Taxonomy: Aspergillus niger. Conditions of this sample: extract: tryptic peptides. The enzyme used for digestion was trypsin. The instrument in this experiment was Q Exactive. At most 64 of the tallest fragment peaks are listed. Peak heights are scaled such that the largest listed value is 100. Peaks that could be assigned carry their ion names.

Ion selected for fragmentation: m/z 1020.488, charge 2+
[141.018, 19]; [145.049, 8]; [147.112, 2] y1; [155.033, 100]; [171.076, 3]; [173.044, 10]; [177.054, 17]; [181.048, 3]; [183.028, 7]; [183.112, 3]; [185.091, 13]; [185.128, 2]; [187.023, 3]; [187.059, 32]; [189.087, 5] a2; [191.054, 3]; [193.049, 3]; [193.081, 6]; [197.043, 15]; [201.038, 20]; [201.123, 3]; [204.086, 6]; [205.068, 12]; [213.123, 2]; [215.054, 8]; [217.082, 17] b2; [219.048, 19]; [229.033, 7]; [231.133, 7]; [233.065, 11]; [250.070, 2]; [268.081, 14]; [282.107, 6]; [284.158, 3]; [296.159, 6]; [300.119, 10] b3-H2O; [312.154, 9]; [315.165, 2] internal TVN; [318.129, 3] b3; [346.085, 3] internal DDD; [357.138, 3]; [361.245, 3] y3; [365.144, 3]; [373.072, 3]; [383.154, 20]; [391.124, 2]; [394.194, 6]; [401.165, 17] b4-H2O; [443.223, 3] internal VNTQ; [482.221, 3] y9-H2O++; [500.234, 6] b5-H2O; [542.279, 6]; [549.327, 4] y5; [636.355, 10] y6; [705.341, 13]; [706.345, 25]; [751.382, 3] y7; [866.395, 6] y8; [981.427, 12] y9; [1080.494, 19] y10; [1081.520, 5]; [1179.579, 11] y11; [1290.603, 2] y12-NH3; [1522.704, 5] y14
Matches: {"TDTTVNTQVVDDDSSTTLK": "99%"}
Formula: C82H138N22O38
Explained intensity: 24%
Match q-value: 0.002
Observed mass: 2038.961 Da
Peptide ends: one end was not made by the enzyme
Residues whose order the peaks leave open: T1-D2, T4-V5, N6-Q8, S15-T16, T17-L18